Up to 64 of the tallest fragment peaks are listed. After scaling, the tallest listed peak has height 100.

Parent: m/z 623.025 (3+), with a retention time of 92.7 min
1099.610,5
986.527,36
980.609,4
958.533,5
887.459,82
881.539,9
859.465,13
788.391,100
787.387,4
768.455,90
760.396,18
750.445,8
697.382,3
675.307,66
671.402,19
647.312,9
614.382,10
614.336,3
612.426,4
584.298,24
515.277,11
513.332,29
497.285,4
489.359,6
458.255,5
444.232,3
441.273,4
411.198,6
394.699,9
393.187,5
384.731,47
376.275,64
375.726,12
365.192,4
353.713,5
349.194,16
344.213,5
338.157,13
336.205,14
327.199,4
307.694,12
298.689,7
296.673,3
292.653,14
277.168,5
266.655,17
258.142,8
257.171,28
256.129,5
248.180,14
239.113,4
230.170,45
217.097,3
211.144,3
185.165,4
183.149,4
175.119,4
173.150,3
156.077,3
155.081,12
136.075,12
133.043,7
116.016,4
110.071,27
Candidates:
  [+229.1629]-NNGC[+57.0215]LVVLPGTHK[+229.1629] 99%
Mods: a TMT 6/10/11-plex tag on the N-terminus, carbamidomethylation on C4 and a TMT 6/10/11-plex tag on K13; Bonds covered: 12 of 12; Species: Mus musculus; Measured neutral mass: 1866.053 Da; Order not shown by the fragments: none
Explained peaks: y1 at 376.275 | y2 at 513.332 | y2 2+ at 257.171 | y3 at 614.382 | y3 2+ at 307.694 | y4 at 671.402 | y4 2+ at 336.205 | y5 at 768.455 | y5 2+ at 384.731 | y6 at 881.539 | y6 2+ at 441.273 | y7 at 980.609 | b1 at 344.213 | b2 at 458.255 | b3 at 515.277 | b4 at 675.307 | b5 at 788.391 | b6 at 887.459 | b7 at 986.527 | b8 at 1099.610 | y3-H2O 2+ at 298.689 | y4-H2O 2+ at 327.199 | y5-H2O at 750.445 | y5-H2O 2+ at 375.726 | a4 at 647.312 | a5 at 760.396 | a6 at 859.465 | a7 at 958.533 | int(PG) at 155.081 | int(LP-CO) at 183.149 | int(LP) at 211.144 | int(TH) at 239.113 | int(PGT) at 256.129 | int(PGTH) at 393.187 | immonium H at 110.071 | immonium C(cam) at 133.043 | tag ion at 230.170

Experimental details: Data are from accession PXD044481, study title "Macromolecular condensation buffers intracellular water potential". The sample derives from Mus musculus. The sample: material: primary lung fibroblasts; tmt channels: control, hypoosmotic, hyperosmotic, low temperature, high temperature (duplicates) mixed in one run. Proteolysis: trypsin. These are HCD spectra acquired on Q Exactive.